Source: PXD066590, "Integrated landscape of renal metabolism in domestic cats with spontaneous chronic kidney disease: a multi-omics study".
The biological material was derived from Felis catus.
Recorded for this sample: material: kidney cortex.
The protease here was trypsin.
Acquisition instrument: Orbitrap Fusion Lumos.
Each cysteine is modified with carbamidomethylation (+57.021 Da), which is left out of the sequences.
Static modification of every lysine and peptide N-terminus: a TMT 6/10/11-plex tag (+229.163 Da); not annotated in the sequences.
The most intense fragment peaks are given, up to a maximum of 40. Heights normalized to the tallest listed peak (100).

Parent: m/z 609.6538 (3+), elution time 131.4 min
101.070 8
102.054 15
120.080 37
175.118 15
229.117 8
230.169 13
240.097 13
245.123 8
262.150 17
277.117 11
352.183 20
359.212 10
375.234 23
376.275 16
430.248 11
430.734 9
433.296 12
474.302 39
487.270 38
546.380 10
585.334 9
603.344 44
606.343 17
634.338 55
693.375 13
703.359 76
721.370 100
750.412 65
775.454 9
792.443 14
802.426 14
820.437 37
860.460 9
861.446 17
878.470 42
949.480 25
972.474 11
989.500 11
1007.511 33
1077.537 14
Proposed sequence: EAGFSVEQFEVISR
Confidence: 99%
Modified residues: only the fixed ones
Mass error: -1.0 ppm
Backbone bonds with an ion: 13 of 13
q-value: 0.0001
Species: Felis catus
Observed mass: 1825.940 Da
Order not shown by the fragments: none
Peaks accounted for:
ion	m/z
y1	175.118
y2	262.150
y3	375.234
y4	474.302
y5	603.344
y6	750.412
y7	878.470
y8	1007.511
b1	359.212
b2	430.248
b3	487.270
b4	634.338
b5	721.370
b6	820.437
b7	949.480
b8	1077.537
y2-17	245.123
y5-18	585.334
y7-18	860.460
y7-17	861.446
y7-18(2+)	430.734
y8-18	989.500
b5-18	703.359
b6-18	802.426
a4	606.343
a5	693.375
a6	792.443
int(VE)	229.117
int(FE)	277.117
Q immonium	101.070
E immonium	102.054
F immonium	120.080
cleaved tag	230.169